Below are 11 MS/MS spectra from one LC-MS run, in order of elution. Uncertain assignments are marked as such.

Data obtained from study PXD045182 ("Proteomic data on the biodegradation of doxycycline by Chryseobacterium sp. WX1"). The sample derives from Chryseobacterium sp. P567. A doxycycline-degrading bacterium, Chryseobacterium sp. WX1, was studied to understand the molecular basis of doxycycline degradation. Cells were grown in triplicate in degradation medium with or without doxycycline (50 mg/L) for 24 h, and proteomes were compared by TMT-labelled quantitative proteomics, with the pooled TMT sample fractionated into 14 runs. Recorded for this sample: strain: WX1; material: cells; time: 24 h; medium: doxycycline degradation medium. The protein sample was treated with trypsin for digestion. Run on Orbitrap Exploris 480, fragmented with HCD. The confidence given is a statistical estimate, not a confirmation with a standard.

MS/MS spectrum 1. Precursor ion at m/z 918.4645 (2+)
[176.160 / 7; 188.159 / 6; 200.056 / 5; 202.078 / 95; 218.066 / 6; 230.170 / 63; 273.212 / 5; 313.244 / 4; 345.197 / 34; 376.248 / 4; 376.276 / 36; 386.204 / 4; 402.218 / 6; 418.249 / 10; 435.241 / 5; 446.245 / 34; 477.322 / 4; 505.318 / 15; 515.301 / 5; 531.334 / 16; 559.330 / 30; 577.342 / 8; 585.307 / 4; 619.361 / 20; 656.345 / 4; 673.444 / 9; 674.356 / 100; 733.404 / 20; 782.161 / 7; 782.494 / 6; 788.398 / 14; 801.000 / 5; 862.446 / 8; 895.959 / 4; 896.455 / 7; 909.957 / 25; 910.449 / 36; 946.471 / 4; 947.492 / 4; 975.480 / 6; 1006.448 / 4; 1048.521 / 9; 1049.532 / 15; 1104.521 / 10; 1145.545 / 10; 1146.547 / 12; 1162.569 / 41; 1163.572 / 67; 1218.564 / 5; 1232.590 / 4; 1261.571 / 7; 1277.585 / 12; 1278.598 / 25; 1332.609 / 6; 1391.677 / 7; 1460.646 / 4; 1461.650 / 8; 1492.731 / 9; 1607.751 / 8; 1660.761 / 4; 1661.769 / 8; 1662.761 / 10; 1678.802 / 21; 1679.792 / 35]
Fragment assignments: y_1 376.276, y_2 505.318, y_3 619.361, y_4 733.404, y_5 862.446, y_6 1048.521, y_7 1162.569, y_8 1277.585, b_1 345.197, b_2 446.245, b_3 559.330, b_4 674.356, b_5 788.398, b_10 1460.646, y_7-NH3 1145.545, b_4-H2O 656.345, a_2 418.249, a_3 531.334, precursor-NH3^2 909.957, tag ion 230.170, y_7-NH3 13C 1146.547
Best match: (+229.16)-DTLN(+0.98)NWENNEK(+229.16) [near certain, 99%]
Modified residues: a TMT 6/10/11-plex tag on the N-terminus, deamidation on N4 and a TMT 6/10/11-plex tag on K11
Elemental formula: C73[13C]8H124N18[15N]2O28
Theoretical neutral mass: 1834.9103 Da
Measured neutral mass: 1834.914 Da
Order not shown by the fragments: none

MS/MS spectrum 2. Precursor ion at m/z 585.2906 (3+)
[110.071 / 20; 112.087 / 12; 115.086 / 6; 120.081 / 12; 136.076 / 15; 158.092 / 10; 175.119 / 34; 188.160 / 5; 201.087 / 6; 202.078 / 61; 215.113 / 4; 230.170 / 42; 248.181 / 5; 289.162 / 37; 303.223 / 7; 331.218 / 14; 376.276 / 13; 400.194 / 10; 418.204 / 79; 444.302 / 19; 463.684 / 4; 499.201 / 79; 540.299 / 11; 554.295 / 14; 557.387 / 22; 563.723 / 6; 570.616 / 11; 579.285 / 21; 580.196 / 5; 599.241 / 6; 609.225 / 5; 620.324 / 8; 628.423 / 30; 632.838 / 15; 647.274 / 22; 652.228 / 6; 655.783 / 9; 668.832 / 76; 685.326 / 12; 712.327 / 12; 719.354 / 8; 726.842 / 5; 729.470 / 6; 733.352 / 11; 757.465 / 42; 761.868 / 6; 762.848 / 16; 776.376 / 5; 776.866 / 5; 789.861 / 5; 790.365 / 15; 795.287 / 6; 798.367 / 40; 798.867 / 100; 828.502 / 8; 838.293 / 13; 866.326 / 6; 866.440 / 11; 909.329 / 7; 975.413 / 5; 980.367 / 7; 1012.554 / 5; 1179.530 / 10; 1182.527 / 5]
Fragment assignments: y_1 175.119, y_3 289.162, y_4 418.204, y_7 647.274, y_10^2 463.684, y_11^2 499.201, y_12^2 563.723, y_13^2 599.241, y_14^2 655.783, y_15^2 712.327, b_1 331.218, b_2 444.302, b_3 557.387, b_4 628.423, b_5 757.465, b_6 828.502, y_1-NH3 158.092, y_2-NH3 215.113, y_4-H2O 400.194, y_9-NH3 838.293, y_10-NH3 909.329, y_11-NH3 980.367, a_1 303.223, a_5 729.470, precursor-H2O^3 579.285, internal AE 201.087, Imm-R-NH3 112.087, tag ion 230.170
Best match: (+229.16)-TLLAEAAGEGGDEGGR + a sodium ion in place of a proton (+21.982 Da) (site open) [very likely, 90%]
Source protein: Gliding motility lipoprotein GldK (gldK, A0AAD0YZ93)
Measured neutral mass: 1752.850 Da

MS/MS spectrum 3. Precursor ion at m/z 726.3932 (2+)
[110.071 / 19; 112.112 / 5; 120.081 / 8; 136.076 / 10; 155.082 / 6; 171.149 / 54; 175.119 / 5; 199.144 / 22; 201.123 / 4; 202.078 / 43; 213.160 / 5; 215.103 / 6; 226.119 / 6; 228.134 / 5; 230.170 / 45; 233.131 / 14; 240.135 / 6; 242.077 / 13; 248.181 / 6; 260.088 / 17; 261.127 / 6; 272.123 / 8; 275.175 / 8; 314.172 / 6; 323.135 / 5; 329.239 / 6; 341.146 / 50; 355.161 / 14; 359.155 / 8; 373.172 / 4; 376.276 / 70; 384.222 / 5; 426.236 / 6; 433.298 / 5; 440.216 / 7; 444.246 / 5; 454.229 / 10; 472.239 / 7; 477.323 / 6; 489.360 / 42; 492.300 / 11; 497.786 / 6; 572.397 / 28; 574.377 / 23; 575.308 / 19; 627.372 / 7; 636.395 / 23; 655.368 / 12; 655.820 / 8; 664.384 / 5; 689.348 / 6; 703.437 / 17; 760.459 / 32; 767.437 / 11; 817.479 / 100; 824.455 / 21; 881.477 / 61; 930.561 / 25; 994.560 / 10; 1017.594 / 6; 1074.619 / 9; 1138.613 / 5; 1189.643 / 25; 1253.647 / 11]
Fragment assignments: y_1 376.276, y_2 489.360, y_3 636.395, y_4 767.437, y_5 824.455, y_6 881.477, y_7 994.560, y_7^2 497.786, y_9 1138.613, y_10 1253.647, b_2 199.144, b_3 314.172, y_3-CH4SO 572.397, y_4-CH4SO 703.437, y_5-CH4SO 760.459, y_6-CH4SO 817.479, y_7-CH4SO 930.561, y_8-CH4SO 1017.594, y_9-CH4SO 1074.619, y_10-CH4SO 1189.643, b_5-H2O 440.216, a_2 171.149, internal LGG 228.134, internal DGS-H2O 242.077, internal DGS 260.088, internal VDG 272.123, internal VDGS 359.155, internal DGSL 373.172, tag ion 230.170
Best match: VVDGSLGGMM(+15.99)LK(+229.16) [near certain, 98%]
Modified residues: oxidation on M10 and a TMT 6/10/11-plex tag on K12
Elemental formula: C59[13C]4H111N14[15N]O19S2
Theoretical neutral mass: 1450.7727 Da
Measured neutral mass: 1450.772 Da
Order not shown by the fragments: G4-S5

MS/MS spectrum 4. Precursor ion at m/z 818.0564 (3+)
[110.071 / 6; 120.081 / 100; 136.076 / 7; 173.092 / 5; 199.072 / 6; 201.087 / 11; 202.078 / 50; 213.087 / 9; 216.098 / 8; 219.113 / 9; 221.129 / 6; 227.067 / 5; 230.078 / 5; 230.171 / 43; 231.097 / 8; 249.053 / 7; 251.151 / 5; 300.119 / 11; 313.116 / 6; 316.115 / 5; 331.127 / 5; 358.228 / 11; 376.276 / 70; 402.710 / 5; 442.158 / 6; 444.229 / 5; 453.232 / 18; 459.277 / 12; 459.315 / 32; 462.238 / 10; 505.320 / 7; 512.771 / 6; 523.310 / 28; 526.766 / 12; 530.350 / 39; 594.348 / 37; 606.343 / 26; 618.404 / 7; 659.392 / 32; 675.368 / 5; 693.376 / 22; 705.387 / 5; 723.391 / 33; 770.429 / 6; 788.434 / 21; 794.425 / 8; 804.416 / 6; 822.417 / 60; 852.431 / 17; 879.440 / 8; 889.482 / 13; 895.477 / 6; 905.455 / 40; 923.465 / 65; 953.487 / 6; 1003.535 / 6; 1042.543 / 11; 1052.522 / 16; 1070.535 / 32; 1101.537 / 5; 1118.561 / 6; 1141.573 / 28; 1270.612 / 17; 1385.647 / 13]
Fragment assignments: y_1 376.276, y_2 523.310, y_3 594.348, y_4 723.391, y_5 852.431, y_6 953.487, b_1 358.228, b_2 459.277, b_3 606.343, b_4 693.376, b_5 822.417, b_6 923.465, b_7 1070.535, b_8 1141.573, b_9 1270.612, b_10 1385.647, y_2-CH4SO 459.315, y_3-CH4SO 530.350, y_4-CH4SO 659.392, y_5-CH4SO 788.434, y_6-CH4SO 889.482, b_4-H2O 675.368, b_5-H2O 804.416, b_6-H2O 905.455, b_7-H2O 1052.522, a_5 794.425, a_6 895.477, a_7 1042.543, internal AE-CO 173.092, internal AE 201.087, internal ET-H2O 213.087, internal NT 216.098, internal FA 219.113, internal N(+0.98)N 230.078, internal ET 231.097, internal N(+0.98)NT-H2O 313.116, internal AEN(+0.98) 316.115, internal N(+0.98)NT 331.127, Imm-F 120.081, tag ion 230.171
Best match: (+229.16)-QTFSETFAEN(+0.98)NTEEAM(+15.99)K(+229.16) [very likely, 85%]; (+229.16)-QTFSETFAENN(+0.98)TEEAM(+15.99)K(+229.16) [long shot, 15%]
The fragments leave the site open.
Modified residues: a TMT 6/10/11-plex tag on the N-terminus, deamidation on N10, oxidation on M16 and a TMT 6/10/11-plex tag on K17
Elemental formula: C99[13C]8H164N22[15N]2O39S
Theoretical neutral mass: 2451.1517 Da
Measured neutral mass: 2451.147 Da
Order not shown by the fragments: none

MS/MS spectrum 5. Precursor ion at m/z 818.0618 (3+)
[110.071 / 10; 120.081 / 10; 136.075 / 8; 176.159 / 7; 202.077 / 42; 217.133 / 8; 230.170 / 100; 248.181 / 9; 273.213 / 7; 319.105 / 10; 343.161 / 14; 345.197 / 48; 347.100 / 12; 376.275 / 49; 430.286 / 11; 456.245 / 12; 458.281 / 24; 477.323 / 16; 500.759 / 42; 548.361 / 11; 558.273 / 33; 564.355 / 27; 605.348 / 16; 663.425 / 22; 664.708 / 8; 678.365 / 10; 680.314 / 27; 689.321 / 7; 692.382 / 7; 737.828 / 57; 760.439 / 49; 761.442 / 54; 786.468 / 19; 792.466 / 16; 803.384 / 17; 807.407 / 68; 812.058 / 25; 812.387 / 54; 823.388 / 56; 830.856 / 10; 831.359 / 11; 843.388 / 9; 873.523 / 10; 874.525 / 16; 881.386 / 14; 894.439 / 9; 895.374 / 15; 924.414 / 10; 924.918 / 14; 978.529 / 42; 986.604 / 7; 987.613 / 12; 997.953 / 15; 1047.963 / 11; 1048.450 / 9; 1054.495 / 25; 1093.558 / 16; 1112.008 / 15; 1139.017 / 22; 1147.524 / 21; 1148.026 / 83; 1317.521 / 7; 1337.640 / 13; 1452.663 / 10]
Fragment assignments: no ion series assigned
Best match: unidentified
Measured neutral mass: 2451.164 Da

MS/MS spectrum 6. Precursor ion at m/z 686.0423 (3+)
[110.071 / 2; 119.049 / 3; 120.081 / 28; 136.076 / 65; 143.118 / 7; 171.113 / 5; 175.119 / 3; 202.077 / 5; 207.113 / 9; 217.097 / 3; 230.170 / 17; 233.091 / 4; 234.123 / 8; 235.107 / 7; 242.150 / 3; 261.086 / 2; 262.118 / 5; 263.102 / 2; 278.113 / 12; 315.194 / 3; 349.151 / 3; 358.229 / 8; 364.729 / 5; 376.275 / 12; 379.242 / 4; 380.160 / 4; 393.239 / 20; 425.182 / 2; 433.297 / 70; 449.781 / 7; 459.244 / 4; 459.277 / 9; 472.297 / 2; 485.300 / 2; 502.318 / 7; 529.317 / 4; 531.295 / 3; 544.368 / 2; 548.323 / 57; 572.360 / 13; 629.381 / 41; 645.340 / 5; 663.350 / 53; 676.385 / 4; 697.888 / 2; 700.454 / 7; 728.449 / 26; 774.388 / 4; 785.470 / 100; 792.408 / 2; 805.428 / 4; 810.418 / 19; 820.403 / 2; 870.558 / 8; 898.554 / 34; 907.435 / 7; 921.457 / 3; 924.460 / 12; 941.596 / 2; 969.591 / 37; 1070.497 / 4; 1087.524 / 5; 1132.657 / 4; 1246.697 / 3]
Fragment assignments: y_1 376.275, y_2 433.297, y_3 548.323, y_4 663.350, y_5 810.418, y_6 924.460, y_7 1087.524, b_1 358.229, b_2 459.277, b_3 572.360, b_4 629.381, b_5 728.449, b_6 785.470, b_7 898.554, b_8 969.591, b_9 1132.657, b_10 1246.697, y_3-NH3 531.295, y_4-H2O 645.340, y_5-H2O 792.408, y_6-NH3 907.435, y_7-NH3 1070.497, a_3 544.368, a_5 700.454, a_7 870.558, a_8 941.596, internal LG-CO 143.118, internal LG 171.113, internal AY-CO 207.113, internal NF-CO 234.123, internal AY 235.107, internal GLA 242.150, internal NF 262.118, internal FD 263.102, internal YN 278.113, internal AYN 349.151, internal YNF 425.182, Imm-F 120.081, Imm-Y 136.076, tag ion 230.170
Best match: (+229.16)-QTLGVGLAYNFDN(+0.98)GK(+229.16) [near certain, 99%]
Modified residues: a TMT 6/10/11-plex tag on the N-terminus, deamidation on N13 and a TMT 6/10/11-plex tag on K15
Elemental formula: C87[13C]8H148N20[15N]2O28
Theoretical neutral mass: 2055.1043 Da
Source protein: DUF3078 domain-containing protein (EU348_18310, A0A411DRM3)
Measured neutral mass: 2055.105 Da
Order not shown by the fragments: none

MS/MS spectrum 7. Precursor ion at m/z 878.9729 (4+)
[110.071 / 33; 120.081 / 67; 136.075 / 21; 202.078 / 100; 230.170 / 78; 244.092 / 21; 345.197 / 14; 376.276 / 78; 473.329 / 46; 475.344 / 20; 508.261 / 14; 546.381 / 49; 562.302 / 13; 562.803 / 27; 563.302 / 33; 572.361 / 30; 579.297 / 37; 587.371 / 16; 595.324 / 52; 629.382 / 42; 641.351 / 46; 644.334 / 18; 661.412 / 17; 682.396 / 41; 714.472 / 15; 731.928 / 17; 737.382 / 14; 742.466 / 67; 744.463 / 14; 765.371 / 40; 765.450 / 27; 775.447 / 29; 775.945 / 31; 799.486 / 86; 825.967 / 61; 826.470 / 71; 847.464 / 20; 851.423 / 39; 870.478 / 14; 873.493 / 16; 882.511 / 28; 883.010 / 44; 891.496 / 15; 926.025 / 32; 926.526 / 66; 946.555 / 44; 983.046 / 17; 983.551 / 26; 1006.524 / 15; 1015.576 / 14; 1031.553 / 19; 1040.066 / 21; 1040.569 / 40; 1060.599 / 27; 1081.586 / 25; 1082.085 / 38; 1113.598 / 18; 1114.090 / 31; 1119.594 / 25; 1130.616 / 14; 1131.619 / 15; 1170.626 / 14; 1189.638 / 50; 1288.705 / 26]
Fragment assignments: y_1 376.276, y_2 475.344, y_3 546.381, y_4 661.412, y_6 891.496, y_7 1006.524, y_8^2 682.396, b_3 572.361, b_4 629.382, b_5 742.466, b_6 799.486, b_7 946.555, b_8 1060.599, b_9 1189.638, b_10 1288.705, y_6-H2O 873.493, a_5 714.472, Imm-F 120.081, tag ion 230.170
Best match: (+229.16)-TLQGLGFNEVMNN(+0.98)SLTSLK(+229.16)DETDAVK(+229.16) [toss-up, 45%]; (+229.16)-TLQGLGFNEVMN(+0.98)NSLTSLK(+229.16)DETDAVK(+229.16) [toss-up, 40%]
Source protein: Phenylalanine--tRNA ligase beta subunit (pheT, A0AAJ1R589)
Measured neutral mass: 3511.862 Da

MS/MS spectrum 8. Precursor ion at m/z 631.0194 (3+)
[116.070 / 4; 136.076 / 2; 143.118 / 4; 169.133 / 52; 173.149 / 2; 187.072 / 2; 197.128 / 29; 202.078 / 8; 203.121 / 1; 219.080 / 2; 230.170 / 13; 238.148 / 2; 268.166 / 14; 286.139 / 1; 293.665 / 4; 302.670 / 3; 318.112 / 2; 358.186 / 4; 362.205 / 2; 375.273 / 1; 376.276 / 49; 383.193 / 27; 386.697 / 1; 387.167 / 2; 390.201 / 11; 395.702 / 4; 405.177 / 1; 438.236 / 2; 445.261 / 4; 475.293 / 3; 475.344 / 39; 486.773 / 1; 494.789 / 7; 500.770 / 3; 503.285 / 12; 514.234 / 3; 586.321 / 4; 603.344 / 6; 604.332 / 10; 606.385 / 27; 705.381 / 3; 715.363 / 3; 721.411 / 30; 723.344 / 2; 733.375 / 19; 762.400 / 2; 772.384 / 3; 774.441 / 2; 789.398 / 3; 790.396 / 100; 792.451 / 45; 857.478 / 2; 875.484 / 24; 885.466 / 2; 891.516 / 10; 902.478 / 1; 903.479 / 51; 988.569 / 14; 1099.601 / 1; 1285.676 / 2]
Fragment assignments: y_1 376.276, y_2 475.344, y_3 606.385, y_4 721.411, y_5 792.451, y_6 891.516, y_7 988.569, y_7^2 494.789, b_1 390.201, b_2 503.285, b_3 604.332, b_4 733.375, b_5 790.396, b_6 903.479, b_8 1099.601, b_10 1285.676, y_5-H2O 774.441, b_3-H2O 586.321, b_4-H2O 715.363, b_5-H2O 772.384, b_6-H2O 885.466, a_1 362.205, a_2 475.293, a_4 705.381, a_5 762.400, a_6 875.484, internal PV-CO 169.133, internal EG 187.072, internal PV 197.128, internal GIP 268.166, internal VAD 286.139, internal ADM 318.112, internal PVAD 383.193, internal PVADM 514.234, tag ion 230.170
Best match: (+229.16)-C(+57.02)ITEGIPVADMVK(+229.16) [near certain, 99%]
Modified residues: a TMT 6/10/11-plex tag on the N-terminus, carbamidomethylation on C1 and a TMT 6/10/11-plex tag on K13
Elemental formula: C77[13C]8H145N17[15N]2O24S2
Theoretical neutral mass: 1890.0360 Da
Measured neutral mass: 1890.036 Da
Termini: one end was not made by the enzyme
Order not shown by the fragments: none

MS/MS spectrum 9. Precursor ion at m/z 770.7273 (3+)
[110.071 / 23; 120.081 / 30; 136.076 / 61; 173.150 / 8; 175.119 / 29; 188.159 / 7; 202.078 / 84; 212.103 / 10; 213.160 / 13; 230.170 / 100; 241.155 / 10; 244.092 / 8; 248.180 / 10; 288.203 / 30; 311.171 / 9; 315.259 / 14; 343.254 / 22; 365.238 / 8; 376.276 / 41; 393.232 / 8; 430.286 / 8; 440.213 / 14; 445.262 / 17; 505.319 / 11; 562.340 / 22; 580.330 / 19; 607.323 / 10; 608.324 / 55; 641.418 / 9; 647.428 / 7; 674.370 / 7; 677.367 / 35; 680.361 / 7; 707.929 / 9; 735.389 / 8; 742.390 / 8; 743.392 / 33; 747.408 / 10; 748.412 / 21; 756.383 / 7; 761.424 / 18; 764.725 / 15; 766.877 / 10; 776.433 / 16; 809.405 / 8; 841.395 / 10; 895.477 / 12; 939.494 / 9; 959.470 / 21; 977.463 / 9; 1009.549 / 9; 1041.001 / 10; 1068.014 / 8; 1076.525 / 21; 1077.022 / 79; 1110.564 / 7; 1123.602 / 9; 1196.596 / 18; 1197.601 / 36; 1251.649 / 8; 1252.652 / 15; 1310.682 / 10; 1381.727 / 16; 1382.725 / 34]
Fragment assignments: no ion series assigned
Best match: unknown
Measured neutral mass: 2309.160 Da

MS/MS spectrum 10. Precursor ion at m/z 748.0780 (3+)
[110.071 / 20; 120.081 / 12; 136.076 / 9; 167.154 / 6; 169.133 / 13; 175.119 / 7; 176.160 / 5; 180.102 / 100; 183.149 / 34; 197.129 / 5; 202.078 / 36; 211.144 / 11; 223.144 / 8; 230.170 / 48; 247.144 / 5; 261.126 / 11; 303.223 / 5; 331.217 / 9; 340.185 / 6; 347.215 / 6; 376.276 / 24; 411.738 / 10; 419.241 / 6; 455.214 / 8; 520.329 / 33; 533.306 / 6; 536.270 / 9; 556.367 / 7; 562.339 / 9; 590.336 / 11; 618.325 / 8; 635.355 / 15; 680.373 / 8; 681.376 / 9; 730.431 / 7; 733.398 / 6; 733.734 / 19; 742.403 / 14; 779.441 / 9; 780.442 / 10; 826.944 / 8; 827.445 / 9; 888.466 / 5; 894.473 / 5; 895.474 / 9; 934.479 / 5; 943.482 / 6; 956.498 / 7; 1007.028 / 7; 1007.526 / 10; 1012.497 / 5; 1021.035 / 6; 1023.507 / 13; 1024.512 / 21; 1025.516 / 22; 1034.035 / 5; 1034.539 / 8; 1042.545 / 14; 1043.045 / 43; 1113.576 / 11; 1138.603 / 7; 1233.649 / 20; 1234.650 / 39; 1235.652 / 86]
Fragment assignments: no ion series assigned
Best match: no confident match
Measured neutral mass: 2241.212 Da

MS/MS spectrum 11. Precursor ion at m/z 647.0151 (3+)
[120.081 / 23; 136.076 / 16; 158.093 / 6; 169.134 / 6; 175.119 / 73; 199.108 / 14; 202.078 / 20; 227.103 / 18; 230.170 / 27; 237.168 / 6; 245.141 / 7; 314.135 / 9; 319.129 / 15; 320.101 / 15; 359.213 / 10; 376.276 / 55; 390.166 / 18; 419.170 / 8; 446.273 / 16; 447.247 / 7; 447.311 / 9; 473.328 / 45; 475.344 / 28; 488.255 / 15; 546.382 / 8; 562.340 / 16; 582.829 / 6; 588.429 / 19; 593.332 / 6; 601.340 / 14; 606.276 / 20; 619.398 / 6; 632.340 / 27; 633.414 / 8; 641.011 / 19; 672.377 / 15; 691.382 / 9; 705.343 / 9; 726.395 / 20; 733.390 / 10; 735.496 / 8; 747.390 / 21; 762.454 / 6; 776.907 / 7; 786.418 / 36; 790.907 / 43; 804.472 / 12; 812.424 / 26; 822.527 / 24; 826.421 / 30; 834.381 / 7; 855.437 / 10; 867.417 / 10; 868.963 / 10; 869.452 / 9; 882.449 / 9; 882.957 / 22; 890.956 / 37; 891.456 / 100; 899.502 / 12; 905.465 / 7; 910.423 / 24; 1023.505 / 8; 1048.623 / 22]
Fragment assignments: no ion series assigned
Best match: unknown
Measured neutral mass: 1938.023 Da